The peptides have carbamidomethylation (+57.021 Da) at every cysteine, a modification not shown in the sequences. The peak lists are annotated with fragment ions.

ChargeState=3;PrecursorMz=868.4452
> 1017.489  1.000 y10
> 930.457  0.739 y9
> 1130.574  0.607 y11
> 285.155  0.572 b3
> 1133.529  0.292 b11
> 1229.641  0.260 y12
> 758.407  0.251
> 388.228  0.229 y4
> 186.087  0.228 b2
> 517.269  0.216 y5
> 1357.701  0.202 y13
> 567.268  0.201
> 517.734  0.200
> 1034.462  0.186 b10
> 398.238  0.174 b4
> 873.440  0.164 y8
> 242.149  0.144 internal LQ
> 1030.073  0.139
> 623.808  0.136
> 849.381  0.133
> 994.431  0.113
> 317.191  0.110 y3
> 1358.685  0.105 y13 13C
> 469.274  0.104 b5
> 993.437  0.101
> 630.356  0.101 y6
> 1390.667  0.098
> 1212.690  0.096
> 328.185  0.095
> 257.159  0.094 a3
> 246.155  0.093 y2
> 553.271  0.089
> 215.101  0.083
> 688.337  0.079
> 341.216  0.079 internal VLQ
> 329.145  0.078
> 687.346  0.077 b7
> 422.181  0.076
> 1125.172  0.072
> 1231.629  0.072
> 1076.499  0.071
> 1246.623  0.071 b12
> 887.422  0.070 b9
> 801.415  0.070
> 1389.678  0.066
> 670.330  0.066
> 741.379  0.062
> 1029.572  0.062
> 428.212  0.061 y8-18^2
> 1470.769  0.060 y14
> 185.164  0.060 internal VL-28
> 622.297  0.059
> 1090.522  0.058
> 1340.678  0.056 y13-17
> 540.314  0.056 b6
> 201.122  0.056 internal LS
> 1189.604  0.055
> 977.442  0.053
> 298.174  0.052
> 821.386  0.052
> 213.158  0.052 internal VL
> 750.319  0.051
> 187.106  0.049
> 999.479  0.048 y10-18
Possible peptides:
* NAVLAAM(+15.99)AEM(+15.99)VLQVLSGDQLEAAAR: 99%
Formula: C109H187N31O38S2; Calculated mass: 2602.3095 Da; Mass error: +1.6 ppm; Share of listed intensity explained: 68%; Bonds covered: 20 of 24; Observed mass: 2602.314 Da

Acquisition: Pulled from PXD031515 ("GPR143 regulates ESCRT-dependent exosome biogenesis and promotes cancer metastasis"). Organism(s): Homo sapiens. Mass spectrometer used: Q Exactive.